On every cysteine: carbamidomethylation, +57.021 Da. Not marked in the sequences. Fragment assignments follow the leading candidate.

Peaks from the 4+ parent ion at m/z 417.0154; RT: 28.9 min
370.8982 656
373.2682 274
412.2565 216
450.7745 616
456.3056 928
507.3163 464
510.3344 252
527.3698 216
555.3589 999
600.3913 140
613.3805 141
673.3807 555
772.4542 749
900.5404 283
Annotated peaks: y9^3 (370.90); y7^2 (450.77); y8^2 (507.32); a5 (527.37); b5 (555.36); y5 (673.38); y6 (772.45); y7 (900.54)
Top hit: VRVTVPLKVYHVVR, probability 90%
Chemical formula: C78H133N23O17
Calculated monoisotopic mass: 1664.0250 Da
Error: +4.5 ppm
Share of listed intensity explained: 70%
Source protein: Ferredoxin-thioredoxin reductase subunit A2, chloroplastic (FTRA2, Q8LBP6)
Location: 110-123
Residues the ladder does not order: V1-V5, Y10-R14

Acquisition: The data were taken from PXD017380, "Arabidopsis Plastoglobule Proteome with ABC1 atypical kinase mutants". The biological source of the sample is Arabidopsis thaliana. Protease: trypsin. Tandem mass spectra were obtained on Q Exactive.